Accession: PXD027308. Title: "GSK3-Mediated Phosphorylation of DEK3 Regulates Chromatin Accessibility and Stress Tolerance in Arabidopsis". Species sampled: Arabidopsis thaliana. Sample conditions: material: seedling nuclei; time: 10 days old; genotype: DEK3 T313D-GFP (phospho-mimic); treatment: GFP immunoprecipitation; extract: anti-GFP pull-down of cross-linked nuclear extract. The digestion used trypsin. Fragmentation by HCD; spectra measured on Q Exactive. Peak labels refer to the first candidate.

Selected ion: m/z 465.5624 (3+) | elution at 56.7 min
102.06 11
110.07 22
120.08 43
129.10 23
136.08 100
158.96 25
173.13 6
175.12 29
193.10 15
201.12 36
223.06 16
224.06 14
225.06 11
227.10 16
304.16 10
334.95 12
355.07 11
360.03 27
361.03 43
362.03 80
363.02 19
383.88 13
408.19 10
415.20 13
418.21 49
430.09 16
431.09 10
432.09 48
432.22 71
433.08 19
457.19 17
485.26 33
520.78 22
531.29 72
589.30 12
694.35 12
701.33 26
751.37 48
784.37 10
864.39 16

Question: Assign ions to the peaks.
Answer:
175.12: y1
304.16: y2
432.22: y3
531.29: y4
694.35: y5
751.37: y6
418.21: b4
701.33: b7
864.39: b8
415.20: y3-NH3
227.10: internal-PE
102.06: Imm-E
136.08: Imm-Y

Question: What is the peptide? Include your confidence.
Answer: KSAMPEGYVQER
Confidence: secure, 99%

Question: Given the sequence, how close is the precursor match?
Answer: The error is -0.5 ppm relative to the theoretical m/z of 465.5626.

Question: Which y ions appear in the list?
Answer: y1, y2, y3, y4, y5 and y6.

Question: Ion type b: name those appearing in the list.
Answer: b4, b7 and b8.